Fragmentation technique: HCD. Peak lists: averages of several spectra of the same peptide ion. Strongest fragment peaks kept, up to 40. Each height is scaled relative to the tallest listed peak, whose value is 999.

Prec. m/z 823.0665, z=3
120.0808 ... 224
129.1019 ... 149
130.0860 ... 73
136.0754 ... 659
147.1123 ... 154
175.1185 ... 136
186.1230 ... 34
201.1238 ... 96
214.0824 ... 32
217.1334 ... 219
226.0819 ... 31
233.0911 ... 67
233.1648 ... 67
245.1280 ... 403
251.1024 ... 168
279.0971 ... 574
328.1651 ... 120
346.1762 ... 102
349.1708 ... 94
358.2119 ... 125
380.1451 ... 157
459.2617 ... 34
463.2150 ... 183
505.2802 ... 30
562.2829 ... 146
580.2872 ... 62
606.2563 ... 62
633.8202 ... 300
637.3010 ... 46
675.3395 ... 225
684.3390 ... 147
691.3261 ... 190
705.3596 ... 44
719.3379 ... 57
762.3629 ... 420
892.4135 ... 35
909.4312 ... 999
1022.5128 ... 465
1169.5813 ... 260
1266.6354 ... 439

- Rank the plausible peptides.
  1) NGLVYM(+15.99)KYDTPFIFAEVNSDK (near certain, 99%)

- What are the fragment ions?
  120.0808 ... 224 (Imm-F)
129.1019 ... 149 (y1-H2O)
130.0860 ... 73 (y1-NH3)
136.0754 ... 659 (Imm-Y)
147.1123 ... 154 (y1)
175.1185 ... 136 (?)
186.1230 ... 34 (?)
201.1238 ... 96 (?)
214.0824 ... 32 (?)
217.1334 ... 219 (PF-CO internal)
226.0819 ... 31 (?)
233.0911 ... 67 (?)
233.1648 ... 67 (?)
245.1280 ... 403 (PF internal)
251.1024 ... 168 (YD-CO internal)
279.0971 ... 574 (YD internal)
328.1651 ... 120 (TPF-H2O internal)
346.1762 ... 102 (TPF internal)
349.1708 ... 94 (y3)
358.2119 ... 125 (PFI internal)
380.1451 ... 157 (YDT internal)
459.2617 ... 34 (TPFI internal)
463.2150 ... 183 (y4)
505.2802 ... 30 (PFIF internal)
562.2829 ... 146 (y5)
580.2872 ... 62 (?)
606.2563 ... 62 (?)
633.8202 ... 300 (y11++)
637.3010 ... 46 (?)
675.3395 ... 225 (y12-H2O++)
684.3390 ... 147 (y12++)
691.3261 ... 190 (y6)
705.3596 ... 44 (PFIFAE internal)
719.3379 ... 57 (?)
762.3629 ... 420 (y7)
892.4135 ... 35 (?)
909.4312 ... 999 (y8)
1022.5128 ... 465 (y9)
1169.5813 ... 260 (y10)
1266.6354 ... 439 (y11)

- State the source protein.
  Protein-glutamine gamma-glutamyltransferase K (TGM1, P22735), residues 482 to 502.

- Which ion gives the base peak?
  The ion y8 gives the peak at m/z 909.4312; it corresponds to the last 8 residues (FAEVNSDK), charge 1+.